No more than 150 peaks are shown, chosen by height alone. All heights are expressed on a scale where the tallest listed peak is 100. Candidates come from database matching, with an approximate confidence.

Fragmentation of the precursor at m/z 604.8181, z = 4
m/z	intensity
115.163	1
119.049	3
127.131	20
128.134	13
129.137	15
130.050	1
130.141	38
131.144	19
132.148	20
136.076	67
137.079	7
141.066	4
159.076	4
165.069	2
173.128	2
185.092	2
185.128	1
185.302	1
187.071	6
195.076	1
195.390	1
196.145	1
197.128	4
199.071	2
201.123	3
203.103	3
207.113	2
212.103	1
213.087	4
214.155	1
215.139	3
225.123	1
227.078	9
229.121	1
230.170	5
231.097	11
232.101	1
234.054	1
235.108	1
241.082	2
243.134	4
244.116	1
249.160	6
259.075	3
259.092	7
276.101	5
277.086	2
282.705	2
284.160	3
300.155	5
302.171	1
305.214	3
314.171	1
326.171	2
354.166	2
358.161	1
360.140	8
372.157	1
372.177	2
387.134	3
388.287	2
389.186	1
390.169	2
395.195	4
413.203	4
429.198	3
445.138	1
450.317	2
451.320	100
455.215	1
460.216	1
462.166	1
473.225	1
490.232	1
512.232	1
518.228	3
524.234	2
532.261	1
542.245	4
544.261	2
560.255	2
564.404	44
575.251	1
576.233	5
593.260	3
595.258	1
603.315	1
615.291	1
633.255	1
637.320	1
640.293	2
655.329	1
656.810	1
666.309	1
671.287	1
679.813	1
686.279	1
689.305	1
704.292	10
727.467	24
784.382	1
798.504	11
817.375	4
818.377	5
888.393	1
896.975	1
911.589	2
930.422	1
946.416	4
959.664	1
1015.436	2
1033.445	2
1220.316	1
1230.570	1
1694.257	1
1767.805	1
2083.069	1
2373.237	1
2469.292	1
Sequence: ADLEM(ox)QIESLTEELAYLK(tmtpro) - 99%
PTMs: oxidation on M5 and a TMTpro tag on K18 | Calculated mass: 2415.2415 Da | Intensity explained: 85% | Cleavages seen: 13 of 17 | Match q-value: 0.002 | Neutral mass: 2415.243 Da
Fragment matches:
ion	m/z
tag reporter	127.13
tag reporter	128.13
tag reporter	129.14
tag reporter	130.14
tag reporter	131.14
tag reporter	132.15
imm(Y)	136.08
imm(Y) isotope	137.08
a2	159.08
SL-28 internal	173.13
LA internal	185.13
b2	187.07
LT-18 internal	197.13
SL internal	201.12
TE-28 internal	203.10
AY-28 internal	207.11
TE-18 internal	213.09
LT internal	215.14
LE-18 internal	225.12
TE internal	231.10
TE internal isotope	232.10
AY internal	235.11
EE-18 internal	241.08
LE internal	243.13
EM(ox)-18 internal	259.08
EE internal	259.09
M(ox)Q internal	276.10
EM(ox) internal	277.09
y2^2	282.71
SLT-18 internal	284.16
b3	300.16
SLT internal	302.17
intact tag	305.21
ELA internal	314.17
EEL-18 internal	354.17
DLE internal	358.16
TEE internal	360.14
LEM(ox)-18 internal	372.16
EEL internal	372.18
M(ox)QI internal	389.19
LEM(ox) internal	390.17
b4	429.20
y1	451.32
LTEE internal	473.23
b5-64	512.23
LEM(ox)Q internal	518.23
y2	564.40
b5	576.23
b6-64	640.29
b6-18	686.28
b6	704.29
y3	727.47
y4	798.50
b7	817.38
y5	911.59
b8	946.42
b9-18	1015.44
b9	1033.45

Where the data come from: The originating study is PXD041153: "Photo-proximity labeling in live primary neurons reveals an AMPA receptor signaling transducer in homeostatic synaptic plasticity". The sample is from Rattus norvegicus. Sample details: material: primary neurons. Cleavage enzyme: trypsin. Spectra were acquired on Orbitrap Exploris 480. Where isotope peaks gave a fragment's charge, it was converted to its singly charged m/z.